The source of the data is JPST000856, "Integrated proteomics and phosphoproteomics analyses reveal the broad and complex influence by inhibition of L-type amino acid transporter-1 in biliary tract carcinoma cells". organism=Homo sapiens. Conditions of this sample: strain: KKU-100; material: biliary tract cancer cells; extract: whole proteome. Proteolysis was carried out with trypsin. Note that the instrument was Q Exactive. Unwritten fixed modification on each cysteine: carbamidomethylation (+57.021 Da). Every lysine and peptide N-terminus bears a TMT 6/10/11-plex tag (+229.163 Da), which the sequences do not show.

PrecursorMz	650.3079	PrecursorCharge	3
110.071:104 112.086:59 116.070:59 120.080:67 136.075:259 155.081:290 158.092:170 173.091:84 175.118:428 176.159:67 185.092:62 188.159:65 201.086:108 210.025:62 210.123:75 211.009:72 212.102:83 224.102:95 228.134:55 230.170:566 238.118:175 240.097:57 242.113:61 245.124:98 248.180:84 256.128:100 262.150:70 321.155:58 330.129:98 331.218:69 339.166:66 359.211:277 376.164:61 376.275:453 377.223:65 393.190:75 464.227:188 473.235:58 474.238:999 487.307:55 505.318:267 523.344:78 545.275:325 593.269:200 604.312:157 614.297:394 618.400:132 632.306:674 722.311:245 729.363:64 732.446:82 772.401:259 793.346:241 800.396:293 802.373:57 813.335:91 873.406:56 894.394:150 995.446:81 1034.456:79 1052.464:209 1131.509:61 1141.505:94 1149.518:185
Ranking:
#1 EN[Deamidated]ASPAPGTTAEEAMSR | 99%
Modified residues: deamidation on N2
Chemical formula: C76[13C]4H130N21[15N]O32S
Mass error: -1.4 ppm
Protein match: Large proline-rich protein BAG6 (BAG6, P46379)
Location: 970-986
Organism: Homo sapiens
Measured neutral mass: 1947.902 Da
Order not shown by the fragments: none
Interpreted peaks: Imm-R-NH3 112.09, int. PG 155.08, y1-NH3 158.09, int. TA 173.09, y1 175.12, int. SP 185.09, int. AE 201.09, y4-NH3++ 224.10, tag ion 230.17, int. ASP-H2O 238.12, y2-NH3 245.12, int. ASP 256.13, y2 262.15, int. AEE 330.13, a1 331.22, b1 359.21, y3-NH3 376.16, y3 393.19, y4 464.23, b2 474.24, b3 545.28, y5 593.27, a4 604.31, b4-H2O 614.30, b4 632.31, y6 722.31, b5 729.36, a6 772.40, y7 793.35, b6 800.40, y8 894.39, y9 995.45, y10-H2O 1034.46, y10 1052.46, y11-H2O 1131.51, y11 1149.52